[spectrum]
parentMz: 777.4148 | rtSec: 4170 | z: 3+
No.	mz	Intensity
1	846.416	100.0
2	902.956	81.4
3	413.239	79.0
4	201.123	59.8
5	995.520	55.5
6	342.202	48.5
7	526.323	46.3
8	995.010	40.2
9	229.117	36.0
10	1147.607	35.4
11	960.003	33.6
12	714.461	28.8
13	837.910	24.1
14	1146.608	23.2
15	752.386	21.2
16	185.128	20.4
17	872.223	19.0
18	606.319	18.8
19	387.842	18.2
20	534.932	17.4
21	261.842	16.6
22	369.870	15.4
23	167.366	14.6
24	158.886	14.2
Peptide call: unidentified
Neutral mass: 2329.223 Da

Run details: The digesting enzyme was trypsin. Instrument used: Orbitrap Fusion Lumos. Fragmentation used: HCD.